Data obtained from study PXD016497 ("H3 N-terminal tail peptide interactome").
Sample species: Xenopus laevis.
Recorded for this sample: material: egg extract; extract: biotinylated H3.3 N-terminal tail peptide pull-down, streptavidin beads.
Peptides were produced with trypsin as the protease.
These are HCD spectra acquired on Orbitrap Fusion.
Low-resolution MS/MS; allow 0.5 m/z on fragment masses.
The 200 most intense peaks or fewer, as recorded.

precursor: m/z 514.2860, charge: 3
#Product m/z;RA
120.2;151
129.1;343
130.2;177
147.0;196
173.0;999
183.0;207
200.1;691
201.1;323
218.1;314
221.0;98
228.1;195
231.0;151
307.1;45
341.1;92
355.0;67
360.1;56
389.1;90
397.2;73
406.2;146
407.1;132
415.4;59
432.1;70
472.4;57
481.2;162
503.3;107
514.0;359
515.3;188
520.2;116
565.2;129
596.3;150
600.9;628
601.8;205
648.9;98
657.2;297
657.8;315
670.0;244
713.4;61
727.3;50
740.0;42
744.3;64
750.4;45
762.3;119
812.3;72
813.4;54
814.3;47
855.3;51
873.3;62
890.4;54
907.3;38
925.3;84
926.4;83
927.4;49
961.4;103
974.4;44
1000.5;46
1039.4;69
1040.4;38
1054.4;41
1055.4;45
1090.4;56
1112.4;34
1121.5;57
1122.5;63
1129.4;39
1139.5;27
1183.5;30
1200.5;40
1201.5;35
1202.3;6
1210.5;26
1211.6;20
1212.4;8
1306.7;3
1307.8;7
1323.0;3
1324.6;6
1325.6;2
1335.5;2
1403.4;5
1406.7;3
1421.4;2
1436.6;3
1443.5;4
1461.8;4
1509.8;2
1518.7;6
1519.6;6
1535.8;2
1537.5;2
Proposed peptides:
1) NLIAENERVINQK: almost certain
PTMs: none
Formula: C65H113N21O22
Theoretical neutral mass: 1539.8369 Da
Precursor mass error: -0.5 ppm
Measured neutral mass: 1539.836 Da
Annotated peaks: a2 (200.1) | y10(2+) (600.9) | y1-H2O (129.1) | y11(2+) (657.8) | y1 (147.0) | b2 (228.1) | y9(2+) (565.2) | b9(2+) (520.2) | b3 (341.1) | y3 (389.1) | b9 (1039.4) | y8 (1000.5) | y10 (1200.5) | y9 (1129.4) | b9 M+1 (1040.4) | y10 M+1 (1201.5)